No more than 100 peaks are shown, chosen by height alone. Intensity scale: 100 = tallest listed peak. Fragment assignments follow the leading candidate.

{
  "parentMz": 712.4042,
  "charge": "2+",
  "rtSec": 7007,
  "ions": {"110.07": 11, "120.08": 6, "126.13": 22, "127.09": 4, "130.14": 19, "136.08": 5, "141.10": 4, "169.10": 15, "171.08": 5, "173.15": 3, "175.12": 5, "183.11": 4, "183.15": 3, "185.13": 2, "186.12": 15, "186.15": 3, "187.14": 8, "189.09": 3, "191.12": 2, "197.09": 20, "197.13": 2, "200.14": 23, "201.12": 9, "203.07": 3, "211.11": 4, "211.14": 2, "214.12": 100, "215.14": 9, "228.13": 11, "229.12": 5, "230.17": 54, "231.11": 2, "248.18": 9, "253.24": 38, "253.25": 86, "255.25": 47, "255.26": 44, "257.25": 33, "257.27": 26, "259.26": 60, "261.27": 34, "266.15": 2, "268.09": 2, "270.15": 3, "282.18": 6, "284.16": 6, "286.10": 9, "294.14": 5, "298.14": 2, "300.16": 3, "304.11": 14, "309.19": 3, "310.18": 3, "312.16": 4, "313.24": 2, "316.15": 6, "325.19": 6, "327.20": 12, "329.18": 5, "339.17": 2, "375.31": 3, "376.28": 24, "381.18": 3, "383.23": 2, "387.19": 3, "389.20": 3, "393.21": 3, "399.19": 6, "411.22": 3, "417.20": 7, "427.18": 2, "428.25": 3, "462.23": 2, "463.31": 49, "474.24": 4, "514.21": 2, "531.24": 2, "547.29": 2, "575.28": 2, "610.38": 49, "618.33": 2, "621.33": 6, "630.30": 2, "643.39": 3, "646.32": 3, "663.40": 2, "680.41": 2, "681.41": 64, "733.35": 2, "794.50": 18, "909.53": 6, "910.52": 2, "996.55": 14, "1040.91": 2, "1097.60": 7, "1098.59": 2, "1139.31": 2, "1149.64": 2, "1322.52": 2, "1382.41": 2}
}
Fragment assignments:
120.08	F immonium
126.13	tag reporter
130.14	tag reporter
186.12	a2
197.09	b2-NH3
214.12	b2
230.17	whole tag
286.10	TSD-H2O internal
298.14	SDI-H2O internal
300.16	DIA internal
304.11	TSD internal
309.19	b3-H2O
310.18	b3-NH3
316.15	SDI internal
327.20	b3
329.18	NLT internal
376.28	y1
387.19	SDIA internal
411.22	b4-NH3
417.20	LTSD internal
428.25	b4
463.31	y2
610.38	y3
630.30	b6
663.40	y4-H2O
681.41	y4
794.50	y5
909.53	y6
996.55	y7
1097.60	y8
Rank 1: VNLTSDIAFSK(tmt)
Confidence: 99%
Alternative assignments: none
Formula: C61[13C]4H107N14[15N]O20 | Calculated mass: 1422.7921 Da | Share of listed intensity explained: 47% | Backbone bonds with an ion: 9 of 10 | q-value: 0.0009 | From protein: Large ribosomal subunit protein eL22 (MGAL_10B090182, A0A8B6F9E7) | Organism: Mytilus galloprovincialis | Observed mass: 1422.794 Da | Residues the ladder does not order: V1-N2

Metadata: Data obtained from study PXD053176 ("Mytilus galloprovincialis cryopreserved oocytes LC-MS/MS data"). The specimen is from Mytilus galloprovincialis. Recorded for this sample: material: oocytes; multiplexed conditions: seawater control, DMSO 1.5 M, ethylene glycol 1.5 M, each cryoprotectant with flash freezing or monitored slow freezing; fraction: 4. The enzyme used for digestion was trypsin. Spectra from LTQ Orbitrap Elite.